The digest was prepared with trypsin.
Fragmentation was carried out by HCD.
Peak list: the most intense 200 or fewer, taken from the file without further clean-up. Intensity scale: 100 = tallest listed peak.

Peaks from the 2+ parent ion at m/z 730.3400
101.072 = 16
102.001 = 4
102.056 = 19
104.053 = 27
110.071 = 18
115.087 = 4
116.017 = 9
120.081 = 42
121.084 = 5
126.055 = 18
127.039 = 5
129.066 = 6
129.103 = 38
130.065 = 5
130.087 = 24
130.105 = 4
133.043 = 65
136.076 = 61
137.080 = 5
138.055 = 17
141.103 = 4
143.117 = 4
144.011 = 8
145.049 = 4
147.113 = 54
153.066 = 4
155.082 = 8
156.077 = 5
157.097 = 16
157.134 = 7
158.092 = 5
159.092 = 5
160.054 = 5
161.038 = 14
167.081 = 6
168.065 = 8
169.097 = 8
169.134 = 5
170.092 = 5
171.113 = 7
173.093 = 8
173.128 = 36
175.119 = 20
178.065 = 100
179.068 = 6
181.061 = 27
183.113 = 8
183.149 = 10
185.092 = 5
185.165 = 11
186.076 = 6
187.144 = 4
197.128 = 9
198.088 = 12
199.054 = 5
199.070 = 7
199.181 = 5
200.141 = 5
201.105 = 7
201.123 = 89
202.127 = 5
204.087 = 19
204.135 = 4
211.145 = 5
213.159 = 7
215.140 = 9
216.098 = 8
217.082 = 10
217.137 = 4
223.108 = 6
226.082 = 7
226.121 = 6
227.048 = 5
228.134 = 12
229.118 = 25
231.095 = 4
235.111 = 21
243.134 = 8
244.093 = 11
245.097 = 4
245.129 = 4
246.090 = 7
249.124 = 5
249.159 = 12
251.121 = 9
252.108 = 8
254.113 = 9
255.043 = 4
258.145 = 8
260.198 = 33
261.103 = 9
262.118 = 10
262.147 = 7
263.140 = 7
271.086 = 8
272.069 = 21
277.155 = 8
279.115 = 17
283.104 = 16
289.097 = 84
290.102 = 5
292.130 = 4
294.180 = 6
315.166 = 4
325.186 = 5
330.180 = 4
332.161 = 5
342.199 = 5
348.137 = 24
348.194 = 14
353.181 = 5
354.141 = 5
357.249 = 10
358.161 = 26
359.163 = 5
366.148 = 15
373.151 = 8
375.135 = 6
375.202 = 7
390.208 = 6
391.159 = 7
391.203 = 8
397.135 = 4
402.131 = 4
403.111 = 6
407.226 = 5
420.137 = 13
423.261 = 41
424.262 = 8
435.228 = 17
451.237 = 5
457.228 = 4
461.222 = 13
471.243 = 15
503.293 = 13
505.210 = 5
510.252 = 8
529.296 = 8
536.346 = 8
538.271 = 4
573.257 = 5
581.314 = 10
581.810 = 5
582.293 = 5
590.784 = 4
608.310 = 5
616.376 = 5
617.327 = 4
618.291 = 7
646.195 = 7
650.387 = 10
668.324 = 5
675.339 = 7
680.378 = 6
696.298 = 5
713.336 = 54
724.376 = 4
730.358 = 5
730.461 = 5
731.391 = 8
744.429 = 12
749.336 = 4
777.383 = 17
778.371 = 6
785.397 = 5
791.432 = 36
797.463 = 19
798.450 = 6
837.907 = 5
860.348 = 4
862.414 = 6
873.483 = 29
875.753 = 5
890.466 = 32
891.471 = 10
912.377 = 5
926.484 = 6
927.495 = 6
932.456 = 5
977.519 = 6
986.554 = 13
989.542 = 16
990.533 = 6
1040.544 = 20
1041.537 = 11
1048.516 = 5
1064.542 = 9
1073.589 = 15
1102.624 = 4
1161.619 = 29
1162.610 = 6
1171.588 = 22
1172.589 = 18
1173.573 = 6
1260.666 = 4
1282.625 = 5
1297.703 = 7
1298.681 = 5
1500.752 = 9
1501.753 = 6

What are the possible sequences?
#1 C(+57.02)QMNEFNIYLK - 0.99

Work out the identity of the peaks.
101.072 (Imm-Q); 102.056 (Imm-E); 104.053 (Imm-M); 120.081 (Imm-F); 121.084 (Imm-F isotope); 129.103 (y1-H2O); 130.087 (y1-NH3); 130.105 (y1-H2O isotope); 133.043 (a1); 136.076 (Imm-Y); 137.080 (Imm-Y isotope); 147.113 (y1); 260.198 (y2); 261.103 (a2); 271.086 (b2-H2O); 272.069 (b2-NH3); 289.097 (b2); 290.102 (b2 isotope); 373.151 (internal-NEF-H2O); 375.135 (internal-MNE); 375.202 (internal-FNI); 391.159 (internal-NEF); 402.131 (b3-H2O); 403.111 (b3-NH3); 420.137 (b3); 423.261 (y3); 424.262 (y3 isotope); 536.346 (y4); 538.271 (internal-FNIY); 646.195 (b5-NH3); 650.387 (y5); 797.463 (y6); 1040.544 (y8); 1171.588 (y9); 1172.589 (y9 isotope); 1282.625 (y10-NH3)

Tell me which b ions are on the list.
b2 and b3.

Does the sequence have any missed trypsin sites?
Count: 0.

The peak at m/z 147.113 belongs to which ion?
The peak at m/z 147.113 is assigned to y1, which represents the last residue (K), charge 1+.